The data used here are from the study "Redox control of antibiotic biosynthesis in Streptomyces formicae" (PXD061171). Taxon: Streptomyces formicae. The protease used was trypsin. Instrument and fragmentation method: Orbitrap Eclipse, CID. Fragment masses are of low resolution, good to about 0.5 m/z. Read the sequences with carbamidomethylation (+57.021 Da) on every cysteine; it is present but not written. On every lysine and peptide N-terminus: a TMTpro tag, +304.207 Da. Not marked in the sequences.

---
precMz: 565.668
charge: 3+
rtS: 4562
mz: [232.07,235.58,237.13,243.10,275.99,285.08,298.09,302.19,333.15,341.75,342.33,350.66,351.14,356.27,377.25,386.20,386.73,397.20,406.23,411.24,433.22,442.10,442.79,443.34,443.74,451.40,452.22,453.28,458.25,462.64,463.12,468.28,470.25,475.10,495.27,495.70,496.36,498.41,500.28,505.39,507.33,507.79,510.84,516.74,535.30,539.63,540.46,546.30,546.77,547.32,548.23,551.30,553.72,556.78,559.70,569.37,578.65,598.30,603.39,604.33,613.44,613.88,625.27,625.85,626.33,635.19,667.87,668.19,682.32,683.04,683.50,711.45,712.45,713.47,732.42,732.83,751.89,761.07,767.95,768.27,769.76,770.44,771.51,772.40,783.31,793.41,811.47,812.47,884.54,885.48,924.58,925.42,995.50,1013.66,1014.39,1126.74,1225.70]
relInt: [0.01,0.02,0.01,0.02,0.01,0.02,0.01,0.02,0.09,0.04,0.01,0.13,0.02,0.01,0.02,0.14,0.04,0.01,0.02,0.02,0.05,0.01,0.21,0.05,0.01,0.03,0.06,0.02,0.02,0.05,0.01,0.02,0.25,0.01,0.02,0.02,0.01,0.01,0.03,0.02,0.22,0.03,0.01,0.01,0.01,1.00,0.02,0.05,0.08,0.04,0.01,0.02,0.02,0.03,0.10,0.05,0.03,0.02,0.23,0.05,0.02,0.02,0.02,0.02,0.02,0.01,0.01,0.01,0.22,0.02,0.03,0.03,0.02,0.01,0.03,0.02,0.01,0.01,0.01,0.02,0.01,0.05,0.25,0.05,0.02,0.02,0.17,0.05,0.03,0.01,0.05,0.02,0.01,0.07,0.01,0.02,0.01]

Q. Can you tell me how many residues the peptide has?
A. Residue count: 14.

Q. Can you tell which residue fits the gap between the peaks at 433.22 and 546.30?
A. A difference of 113.08 is observed; it matches leucine or isoleucine (L/I), residue mass 113.08.

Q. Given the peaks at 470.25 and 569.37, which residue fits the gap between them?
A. Between the peaks lies a gap of 99.12, matching valine (V), for which the residue mass is 99.07.

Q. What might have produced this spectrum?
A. GALGPALELVHTGR
Posterior probability: 0.99

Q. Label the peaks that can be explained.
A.
- y3+, 333.15
- y6++, 341.75
- b5++, 350.66
- b6++, 386.20
- b2+, 433.22
- b7++, 442.79
- y4-H2O+, 452.22
- y4-H2O+ M+1, 453.28
- y4+, 470.25
- b8++, 507.33
- b3+, 546.30
- y10++, 546.77
- y5-H2O+, 551.30
- parent-H2O+++, 559.70
- y5+, 569.37
- b4+, 603.39
- b4+ M+1, 604.33
- y6+ or b11++, 682.32
- b12++, 732.42
- b6+, 771.51
- b6+ M+1, 772.40
- y7+, 811.47
- y7+ M+1, 812.47
- b7+, 884.54
- b7+ M+1, 885.48
- y8+, 924.58
- y8+ M+1, 925.42
- b8+, 1013.66